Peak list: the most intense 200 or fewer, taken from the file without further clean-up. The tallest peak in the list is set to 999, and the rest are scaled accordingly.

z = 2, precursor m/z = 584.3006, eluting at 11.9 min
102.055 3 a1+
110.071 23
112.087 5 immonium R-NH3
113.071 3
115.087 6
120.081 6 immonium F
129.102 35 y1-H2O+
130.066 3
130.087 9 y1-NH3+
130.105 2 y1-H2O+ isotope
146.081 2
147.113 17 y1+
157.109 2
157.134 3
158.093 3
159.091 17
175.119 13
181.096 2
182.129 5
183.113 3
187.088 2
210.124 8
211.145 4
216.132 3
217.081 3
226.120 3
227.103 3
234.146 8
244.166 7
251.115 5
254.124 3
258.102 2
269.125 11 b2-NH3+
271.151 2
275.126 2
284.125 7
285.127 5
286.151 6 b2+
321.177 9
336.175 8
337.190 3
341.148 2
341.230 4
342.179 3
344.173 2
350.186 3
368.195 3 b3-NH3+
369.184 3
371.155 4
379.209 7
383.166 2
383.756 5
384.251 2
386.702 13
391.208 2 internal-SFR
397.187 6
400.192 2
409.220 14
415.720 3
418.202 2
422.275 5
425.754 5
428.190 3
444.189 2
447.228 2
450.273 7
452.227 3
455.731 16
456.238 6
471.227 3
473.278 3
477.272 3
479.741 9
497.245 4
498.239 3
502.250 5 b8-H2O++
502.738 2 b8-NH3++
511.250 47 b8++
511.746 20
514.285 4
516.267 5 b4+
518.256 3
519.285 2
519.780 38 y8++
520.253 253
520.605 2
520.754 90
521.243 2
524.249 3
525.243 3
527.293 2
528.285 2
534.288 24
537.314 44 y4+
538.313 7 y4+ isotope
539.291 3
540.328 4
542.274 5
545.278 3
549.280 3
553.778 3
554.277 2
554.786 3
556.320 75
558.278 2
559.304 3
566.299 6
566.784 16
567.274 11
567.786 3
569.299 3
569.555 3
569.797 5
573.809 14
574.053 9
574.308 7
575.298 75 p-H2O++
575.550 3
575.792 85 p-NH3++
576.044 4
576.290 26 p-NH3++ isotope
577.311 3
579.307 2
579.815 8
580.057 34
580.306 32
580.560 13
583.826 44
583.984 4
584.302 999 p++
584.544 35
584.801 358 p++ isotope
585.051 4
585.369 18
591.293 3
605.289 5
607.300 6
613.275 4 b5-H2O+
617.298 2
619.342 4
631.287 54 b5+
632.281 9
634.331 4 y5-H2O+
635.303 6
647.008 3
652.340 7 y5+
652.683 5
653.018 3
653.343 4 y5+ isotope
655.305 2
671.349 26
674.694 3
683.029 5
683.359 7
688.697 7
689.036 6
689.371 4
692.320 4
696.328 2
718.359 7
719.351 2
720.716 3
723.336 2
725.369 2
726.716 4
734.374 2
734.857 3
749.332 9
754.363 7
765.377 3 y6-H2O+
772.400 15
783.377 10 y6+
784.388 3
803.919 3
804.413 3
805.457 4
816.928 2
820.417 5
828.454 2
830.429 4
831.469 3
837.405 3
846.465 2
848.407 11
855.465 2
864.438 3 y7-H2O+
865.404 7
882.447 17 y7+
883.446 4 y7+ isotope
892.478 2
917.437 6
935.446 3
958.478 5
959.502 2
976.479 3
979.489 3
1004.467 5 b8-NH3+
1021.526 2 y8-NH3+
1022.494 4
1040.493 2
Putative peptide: ERVMDSFRK
Confidence: almost certain
Formula: C49H82N16O15S
Calculated monoisotopic mass: 1166.5866 Da
Precursor error: +0.0 ppm
Bonds covered: 6 of 8
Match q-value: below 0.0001
Organism: Akkermansia muciniphila
Observed mass: 1166.587 Da

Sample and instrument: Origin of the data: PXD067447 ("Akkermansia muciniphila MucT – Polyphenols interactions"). The origin of the sample is Akkermansia muciniphila ATCC BAA-835. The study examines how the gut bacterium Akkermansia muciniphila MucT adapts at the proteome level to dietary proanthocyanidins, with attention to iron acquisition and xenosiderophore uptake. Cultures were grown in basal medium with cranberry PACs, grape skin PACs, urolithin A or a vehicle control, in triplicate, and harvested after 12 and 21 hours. Sample details: strain: MucT (ATCC BAA-835); material: cells; medium: basal medium; treatment: vehicle control; time: 21 h. The proteins underwent trypsin digestion. For these measurements the instrument was Orbitrap Exploris 480 and fragmentation was done by HCD.